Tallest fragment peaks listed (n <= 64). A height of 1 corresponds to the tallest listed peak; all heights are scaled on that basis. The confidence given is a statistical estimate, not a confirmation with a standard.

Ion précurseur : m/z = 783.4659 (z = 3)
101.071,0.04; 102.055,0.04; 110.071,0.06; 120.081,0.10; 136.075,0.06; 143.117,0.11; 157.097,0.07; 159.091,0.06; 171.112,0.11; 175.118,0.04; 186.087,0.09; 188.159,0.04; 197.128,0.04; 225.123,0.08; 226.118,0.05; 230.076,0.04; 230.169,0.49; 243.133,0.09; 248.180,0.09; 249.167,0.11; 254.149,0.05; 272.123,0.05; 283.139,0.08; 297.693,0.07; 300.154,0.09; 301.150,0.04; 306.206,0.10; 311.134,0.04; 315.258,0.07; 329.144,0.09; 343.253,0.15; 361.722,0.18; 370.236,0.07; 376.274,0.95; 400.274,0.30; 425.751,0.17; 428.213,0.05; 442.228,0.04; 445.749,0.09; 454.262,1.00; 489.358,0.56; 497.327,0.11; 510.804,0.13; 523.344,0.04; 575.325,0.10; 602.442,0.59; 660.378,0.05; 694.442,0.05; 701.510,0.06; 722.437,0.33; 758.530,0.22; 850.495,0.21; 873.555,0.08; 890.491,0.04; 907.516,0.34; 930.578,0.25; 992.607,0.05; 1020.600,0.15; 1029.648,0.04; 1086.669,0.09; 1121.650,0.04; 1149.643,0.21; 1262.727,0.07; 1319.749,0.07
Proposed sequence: [TMT6plex]-LGPPQQGLELGVGDGVLLK[TMT6plex] - firm, 99%
Modified residues: a TMT 6/10/11-plex tag on the N-terminus and a TMT 6/10/11-plex tag on K19
Calculated mass: 2347.3881 Da
Mass error: -5.2 ppm
Intensity explained: 70%
Species: Mus musculus
Residues the ladder does not order: P4-Q5
Ion assignments: 376.27 (y1+); 489.36 (y2+); 602.44 (y3+); 701.51 (y4+); 758.53 (y5+); 873.56 (y6+); 930.58 (y7+); 1029.65 (y8+); 1086.67 (y9+); 343.25 (b1+); 400.27 (b2+); 497.33 (b3+); 722.44 (b5+); 850.50 (b6+); 907.52 (b7+); 1020.60 (b8+); 1149.64 (b9+); 1262.73 (b10+); 1319.75 (b11+); 890.49 (b7-NH3+); 315.26 (a1+); 694.44 (a5+); 992.61 (a8+); 1121.65 (a9+); 143.12 (internal-GL-CO); 157.10 (internal-GV); 171.11 (internal-GL); 186.09 (internal-QG); 225.12 (internal-LE-H2O); 226.12 (internal-PQ); 230.08 (internal-GDG); 243.13 (internal-LE); 272.12 (internal-VGD); 300.15 (internal-GLE); 329.14 (internal-GVGD); 428.21 (internal-QGLE); 101.07 (Q immonium); 102.06 (E immonium); 230.17 (whole tag)

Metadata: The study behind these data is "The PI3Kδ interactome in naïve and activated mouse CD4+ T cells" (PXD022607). Biological source: Mus musculus. Experimental condition: material: CD4+ T cell blasts; extract: streptavidin affinity purification; mixed: p110δ-AviTag vs control pull-down, unstimulated vs TCR-stimulated. The digesting enzyme was trypsin. The instrument was Q Exactive Plus, and the fragmentation method was HCD.